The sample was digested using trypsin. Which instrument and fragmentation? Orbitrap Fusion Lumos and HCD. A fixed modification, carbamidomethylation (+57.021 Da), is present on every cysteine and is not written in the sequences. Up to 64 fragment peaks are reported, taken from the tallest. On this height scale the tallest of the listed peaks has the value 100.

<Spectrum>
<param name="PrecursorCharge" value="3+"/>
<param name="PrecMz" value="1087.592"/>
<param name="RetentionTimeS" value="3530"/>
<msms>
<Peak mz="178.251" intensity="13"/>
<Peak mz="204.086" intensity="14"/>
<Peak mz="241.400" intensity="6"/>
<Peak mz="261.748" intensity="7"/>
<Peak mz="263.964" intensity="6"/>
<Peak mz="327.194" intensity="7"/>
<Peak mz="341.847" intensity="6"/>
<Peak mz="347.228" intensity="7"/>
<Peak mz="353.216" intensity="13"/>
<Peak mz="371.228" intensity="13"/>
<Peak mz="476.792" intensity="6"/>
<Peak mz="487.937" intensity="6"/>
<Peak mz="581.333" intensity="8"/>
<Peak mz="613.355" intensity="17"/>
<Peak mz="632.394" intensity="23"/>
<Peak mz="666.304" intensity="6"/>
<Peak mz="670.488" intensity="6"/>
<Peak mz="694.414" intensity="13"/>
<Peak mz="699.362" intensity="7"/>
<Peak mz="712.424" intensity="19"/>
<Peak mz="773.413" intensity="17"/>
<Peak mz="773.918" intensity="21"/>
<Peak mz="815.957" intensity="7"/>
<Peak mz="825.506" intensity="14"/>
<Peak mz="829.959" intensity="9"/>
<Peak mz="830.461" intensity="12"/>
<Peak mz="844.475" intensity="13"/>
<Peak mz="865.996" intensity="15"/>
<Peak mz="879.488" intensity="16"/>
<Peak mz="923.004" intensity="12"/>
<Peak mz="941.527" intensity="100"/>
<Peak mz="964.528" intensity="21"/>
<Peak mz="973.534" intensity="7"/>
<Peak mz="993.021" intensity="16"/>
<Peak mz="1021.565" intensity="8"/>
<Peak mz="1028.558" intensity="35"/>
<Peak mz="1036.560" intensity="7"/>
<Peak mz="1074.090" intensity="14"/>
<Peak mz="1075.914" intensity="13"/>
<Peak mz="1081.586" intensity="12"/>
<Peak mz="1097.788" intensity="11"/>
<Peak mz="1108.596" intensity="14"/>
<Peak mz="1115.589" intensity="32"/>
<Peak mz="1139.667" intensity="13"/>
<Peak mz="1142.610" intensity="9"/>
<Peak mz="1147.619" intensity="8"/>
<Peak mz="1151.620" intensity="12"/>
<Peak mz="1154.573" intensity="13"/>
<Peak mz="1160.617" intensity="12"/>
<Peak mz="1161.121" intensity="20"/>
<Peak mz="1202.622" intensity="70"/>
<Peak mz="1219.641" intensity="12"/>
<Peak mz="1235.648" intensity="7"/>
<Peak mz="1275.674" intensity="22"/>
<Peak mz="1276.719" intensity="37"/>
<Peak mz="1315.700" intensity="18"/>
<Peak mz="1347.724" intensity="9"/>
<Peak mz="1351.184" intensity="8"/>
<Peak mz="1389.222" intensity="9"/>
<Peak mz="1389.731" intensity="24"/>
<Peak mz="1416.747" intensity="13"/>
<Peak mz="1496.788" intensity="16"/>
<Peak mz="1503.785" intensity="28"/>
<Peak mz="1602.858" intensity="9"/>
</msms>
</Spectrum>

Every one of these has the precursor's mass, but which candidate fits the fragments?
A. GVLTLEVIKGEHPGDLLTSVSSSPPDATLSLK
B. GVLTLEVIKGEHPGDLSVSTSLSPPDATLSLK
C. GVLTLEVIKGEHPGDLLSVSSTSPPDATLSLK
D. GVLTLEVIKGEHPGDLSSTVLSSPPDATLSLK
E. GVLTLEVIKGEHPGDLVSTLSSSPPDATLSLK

E, i.e. GVLTLEVIKGEHPGDLVSTLSSSPPDATLSLK. Matches (b and y ions) = 20 for A, 20 for B, 18 for C, 19 for D and 26 for E.

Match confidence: secure
What each peak is:
m/z 347.228: y3
m/z 632.394: y6
m/z 844.475: y8
m/z 941.527: y9
m/z 1028.558: y10
m/z 1115.589: y11
m/z 1202.622: y12
m/z 1315.700: y13
m/z 1416.747: y14
m/z 1503.785: y15
m/z 1602.858: y16
m/z 993.021: y20^2+
m/z 1154.573: y23^2+
m/z 1389.222: y27^2+
m/z 371.228: b4
m/z 613.355: b6
m/z 712.424: b7
m/z 825.506: b8
m/z 1139.667: b11
m/z 1276.719: b12
m/z 773.413: b15^2+
m/z 829.959: b16^2+
m/z 879.488: b17^2+
m/z 923.004: b18^2+
m/z 973.534: b19^2+
m/z 1160.617: b23^2+
m/z 353.216: b4-H2O
m/z 694.414: b7-H2O
m/z 964.528: b19-H2O^2+
m/z 1021.565: b20-NH3^2+
m/z 1108.596: b22-NH3^2+
m/z 1151.620: b23-H2O^2+
m/z 1081.586: precursor-H2O^3+
m/z 773.918: b15^2+ isotope
m/z 830.461: b16^2+ isotope
m/z 1161.121: b23^2+ isotope
m/z 1389.731: y27^2+ isotope